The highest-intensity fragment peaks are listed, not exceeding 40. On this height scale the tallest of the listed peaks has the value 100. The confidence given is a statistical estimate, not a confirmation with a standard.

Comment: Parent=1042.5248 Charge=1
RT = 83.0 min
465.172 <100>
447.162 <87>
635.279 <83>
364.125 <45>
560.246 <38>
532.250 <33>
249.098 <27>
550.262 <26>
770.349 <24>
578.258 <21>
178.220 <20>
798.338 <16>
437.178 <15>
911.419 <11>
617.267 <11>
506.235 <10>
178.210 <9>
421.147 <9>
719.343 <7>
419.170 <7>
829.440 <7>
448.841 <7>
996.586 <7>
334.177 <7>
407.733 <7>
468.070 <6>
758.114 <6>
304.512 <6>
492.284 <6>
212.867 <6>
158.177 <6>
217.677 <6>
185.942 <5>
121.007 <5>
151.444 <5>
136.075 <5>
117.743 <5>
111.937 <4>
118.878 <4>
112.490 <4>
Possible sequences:
1. [-17.0265]-QHDTIGYLL - 0.99
Modifications: cyclisation to pyroglutamate on the N-terminus; Molecular formula: C48H71N11O15; Theoretical neutral mass: 1041.5131 Da; Bonds covered: 7 of 8; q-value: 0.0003; From protein: N-alpha-acetyltransferase 25, NatB auxiliary subunit (NAA25, Q14CX7); Position in protein: 538-546; Organism: Homo sapiens; Neutral mass: 1041.518 Da
Interpreted peaks: Y immonium 136.075; b2 249.098; internal-IGY 334.177; b3 364.125; a4 437.178; b4-H2O 447.162; b4 465.172; a5 550.262; b5-H2O 560.246; b5 578.258; b6-H2O 617.267; b6 635.279; a7 770.349; b7 798.338; b8 911.419

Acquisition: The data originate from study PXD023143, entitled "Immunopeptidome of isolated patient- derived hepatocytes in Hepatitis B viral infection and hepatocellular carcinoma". Species of origin: Homo sapiens. Peptides analyzed as is, no protease digest. Setup: Orbitrap Fusion Lumos, HCD.